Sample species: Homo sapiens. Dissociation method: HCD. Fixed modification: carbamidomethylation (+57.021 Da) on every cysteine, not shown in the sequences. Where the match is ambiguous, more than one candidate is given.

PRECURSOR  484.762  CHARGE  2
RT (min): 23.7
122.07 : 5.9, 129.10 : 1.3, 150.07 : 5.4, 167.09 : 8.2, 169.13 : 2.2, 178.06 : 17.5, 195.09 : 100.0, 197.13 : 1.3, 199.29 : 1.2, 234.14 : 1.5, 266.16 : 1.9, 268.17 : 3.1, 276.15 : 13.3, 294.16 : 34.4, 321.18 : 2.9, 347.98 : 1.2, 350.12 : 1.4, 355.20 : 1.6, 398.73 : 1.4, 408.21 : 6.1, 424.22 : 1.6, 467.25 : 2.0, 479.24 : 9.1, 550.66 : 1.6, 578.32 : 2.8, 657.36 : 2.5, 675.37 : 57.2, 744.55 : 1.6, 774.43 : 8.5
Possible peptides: {"GHVPVASSSK": "almost certain, 99%"}
Modifications: none
Molecular formula: C41H69N13O14
Share of listed intensity explained: 86%
Backbone bonds with an ion: 7 of 9
Source protein: Apoptosis facilitator Bcl-2-like protein 14 (BCL2L14, Q9BZR8)
Neutral mass: 967.509 Da
Peak identities:
129.10,y_1-H2O
167.09,a_2
169.13,internal-VP-CO
195.09,b_2
197.13,internal-VP
234.14,y_2
266.16,a_3
268.17,internal-PVA
276.15,b_3-H2O
294.16,b_3
321.18,y_3
355.20,internal-PVAS
408.21,y_4
479.24,y_5
578.32,y_6
657.36,y_7-H2O
675.37,y_7
774.43,y_8